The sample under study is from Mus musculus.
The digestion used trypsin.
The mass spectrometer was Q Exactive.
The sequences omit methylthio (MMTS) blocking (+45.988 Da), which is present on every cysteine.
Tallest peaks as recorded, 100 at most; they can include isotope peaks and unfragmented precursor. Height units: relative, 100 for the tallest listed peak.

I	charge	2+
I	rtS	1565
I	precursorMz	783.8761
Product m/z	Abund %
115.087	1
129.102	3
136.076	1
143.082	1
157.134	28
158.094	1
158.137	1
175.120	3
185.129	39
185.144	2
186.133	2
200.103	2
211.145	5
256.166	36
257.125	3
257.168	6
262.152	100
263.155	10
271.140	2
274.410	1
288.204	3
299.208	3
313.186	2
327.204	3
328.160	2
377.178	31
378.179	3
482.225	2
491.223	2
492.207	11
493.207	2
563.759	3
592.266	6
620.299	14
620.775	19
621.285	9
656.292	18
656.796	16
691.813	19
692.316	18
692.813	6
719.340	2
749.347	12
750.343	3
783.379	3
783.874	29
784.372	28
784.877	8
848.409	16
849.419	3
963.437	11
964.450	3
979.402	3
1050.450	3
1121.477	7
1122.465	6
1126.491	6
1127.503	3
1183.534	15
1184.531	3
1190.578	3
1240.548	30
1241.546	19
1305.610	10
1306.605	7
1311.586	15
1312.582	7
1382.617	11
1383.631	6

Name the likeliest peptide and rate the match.
#1 ALAAGGYDVEKN(deam)N(deam)SR: 99%

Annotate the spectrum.
y1 +R at 175.120 | y2 +S at 262.152 | y3 +N(deam) at 377.178 | y4 +N(deam) at 492.207 | y5 +K at 620.299 | y6 +E at 749.347 | y7 +V at 848.409 | y8 +D at 963.437 | y8++ at 482.225 | y9 +Y at 1126.491 | y9++ at 563.759 | y10 +G at 1183.534 | y10++ at 592.266 | y11 +G at 1240.548 | y11++ at 620.775 | y12 +A at 1311.586 | y12++ at 656.292 | y13 +A at 1382.617 | y13++ at 691.813 | b2 +AL at 185.129 | b3 +A at 256.166 | b4 +A at 327.204 | b8 at 719.340 | b12 at 1190.578 | b13 +N(deam) at 1305.610 | y1-NH3 at 158.094 | a2 at 157.134 | a4 at 299.208 | precursor++ at 783.874 | int AA-CO at 115.087 | int AA at 143.082 | int AAG at 200.103 | int AAGG at 257.125 | int LAAG at 313.186 | imm(Y) at 136.076 | a2 iso1 at 158.137 | b2 iso1 at 186.133 | b3 iso1 at 257.168 | y2 iso1 at 263.155 | y3 iso1 at 378.179 | y4 iso1 at 493.207 | y12++ iso1 at 656.796 | y13++ iso1 at 692.316 | y13++ iso2 at 692.813 | precursor++ iso1 at 784.372 | precursor++ iso2 at 784.877 | y7 iso1 at 849.419 | y9 iso1 at 1127.503 | y10 iso1 at 1184.531 | y11 iso1 at 1241.546 | b13 iso1 at 1306.605 | y12 iso1 at 1312.582 | y13 iso1 at 1383.631

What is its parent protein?
Histone H1.5 (H1-5, P43276), residues 65 to 79 (not unique: other genes encoding it, 1).

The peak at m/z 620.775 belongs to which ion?
It is y11++ at m/z 620.775: the last 11 residues (GGYDVEKNNSR), charge 2+.

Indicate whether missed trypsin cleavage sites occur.
Missed cleavages: 1; C-terminal to K11.

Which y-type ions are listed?
y1, y2, y3, y4, y5, y6, y7, y8, y9, y10, y11, y12 and y13.